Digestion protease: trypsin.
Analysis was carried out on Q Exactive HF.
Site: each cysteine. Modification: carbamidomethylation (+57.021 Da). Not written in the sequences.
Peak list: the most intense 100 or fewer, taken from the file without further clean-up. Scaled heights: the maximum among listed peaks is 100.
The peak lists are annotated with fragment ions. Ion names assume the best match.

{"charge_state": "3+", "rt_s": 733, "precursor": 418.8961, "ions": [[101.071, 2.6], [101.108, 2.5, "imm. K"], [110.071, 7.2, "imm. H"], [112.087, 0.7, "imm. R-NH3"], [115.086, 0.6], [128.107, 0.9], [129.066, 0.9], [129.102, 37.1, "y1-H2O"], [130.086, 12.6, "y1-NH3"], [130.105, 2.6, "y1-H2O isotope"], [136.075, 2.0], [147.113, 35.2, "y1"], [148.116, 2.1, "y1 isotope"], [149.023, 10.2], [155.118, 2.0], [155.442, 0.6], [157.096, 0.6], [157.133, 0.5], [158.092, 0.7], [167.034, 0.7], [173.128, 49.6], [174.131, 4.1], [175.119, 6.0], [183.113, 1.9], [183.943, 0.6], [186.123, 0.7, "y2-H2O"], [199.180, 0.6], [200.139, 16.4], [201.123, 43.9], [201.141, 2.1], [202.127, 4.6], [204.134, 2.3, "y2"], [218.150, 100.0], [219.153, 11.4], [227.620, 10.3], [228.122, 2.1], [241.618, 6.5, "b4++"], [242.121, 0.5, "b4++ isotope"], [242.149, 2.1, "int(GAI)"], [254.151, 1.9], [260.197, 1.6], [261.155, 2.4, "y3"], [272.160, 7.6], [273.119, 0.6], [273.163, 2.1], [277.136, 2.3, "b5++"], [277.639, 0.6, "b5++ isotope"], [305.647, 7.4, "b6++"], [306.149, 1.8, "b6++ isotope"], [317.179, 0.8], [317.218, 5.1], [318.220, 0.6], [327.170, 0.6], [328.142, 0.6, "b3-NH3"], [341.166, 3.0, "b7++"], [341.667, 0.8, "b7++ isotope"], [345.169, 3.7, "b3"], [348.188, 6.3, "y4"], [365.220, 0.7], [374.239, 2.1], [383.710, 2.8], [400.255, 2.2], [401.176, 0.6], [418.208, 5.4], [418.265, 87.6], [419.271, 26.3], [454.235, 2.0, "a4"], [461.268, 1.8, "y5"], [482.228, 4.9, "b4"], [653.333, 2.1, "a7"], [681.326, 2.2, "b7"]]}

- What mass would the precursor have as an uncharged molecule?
  The m/z less the proton mass (1.00728), all multiplied by 3, is 1253.666 Da.

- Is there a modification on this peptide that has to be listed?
  No reportable modification.

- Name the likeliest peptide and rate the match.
  RMGHAGAIISGGK - high